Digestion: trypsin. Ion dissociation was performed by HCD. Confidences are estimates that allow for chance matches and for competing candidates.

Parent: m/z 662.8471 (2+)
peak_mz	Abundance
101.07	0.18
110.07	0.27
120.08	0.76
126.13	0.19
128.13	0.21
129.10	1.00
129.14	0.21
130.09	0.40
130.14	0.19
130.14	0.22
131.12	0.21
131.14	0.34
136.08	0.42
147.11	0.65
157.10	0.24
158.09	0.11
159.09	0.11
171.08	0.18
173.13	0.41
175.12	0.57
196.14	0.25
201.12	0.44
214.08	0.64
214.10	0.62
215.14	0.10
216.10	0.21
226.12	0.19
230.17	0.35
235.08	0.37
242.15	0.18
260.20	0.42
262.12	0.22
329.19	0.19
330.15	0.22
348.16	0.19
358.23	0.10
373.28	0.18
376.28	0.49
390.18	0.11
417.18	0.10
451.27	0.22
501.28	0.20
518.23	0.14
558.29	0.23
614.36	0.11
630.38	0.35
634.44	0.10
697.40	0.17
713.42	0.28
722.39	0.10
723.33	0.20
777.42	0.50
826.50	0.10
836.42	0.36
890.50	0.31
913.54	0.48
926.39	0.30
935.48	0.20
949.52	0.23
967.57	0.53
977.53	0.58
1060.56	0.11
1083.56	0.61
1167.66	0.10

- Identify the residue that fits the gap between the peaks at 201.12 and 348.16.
  The two peaks differ by 147.04; this matches methionine (M) with oxidation, residue mass 147.04.

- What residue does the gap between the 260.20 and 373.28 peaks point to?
  A gap of 113.08 fits leucine or isoleucine (L/I), residue mass 113.08.

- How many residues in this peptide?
  The peptide has 11 residues.

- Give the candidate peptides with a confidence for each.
  #1 LSM(+15.99)SLM(+15.99)EQLLK - near certain

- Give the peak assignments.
  y1 at 147.11 | y2 at 260.20 | y3 at 373.28 | y5 at 630.38 | y6 at 777.42 | y7 at 890.50 | y8 at 977.53 | b2 at 201.12 | b3 at 348.16 | y1-H2O at 129.10 | y1-NH3 at 130.09 | y6-CH4SO at 713.42 | y7-CH4SO at 826.50 | y8-CH4SO at 913.54 | b3-H2O at 330.15 | b4-H2O at 417.18 | a2 at 173.13 | int(LM(+15.99)EQ) at 518.23 | immonium Q at 101.07

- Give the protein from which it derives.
  Nucleoporin NUP188 (NUP188, Q5SRE5, Homo sapiens), residues 1399 to 1409.

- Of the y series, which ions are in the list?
  y1, y2, y3, y5, y6, y7 and y8.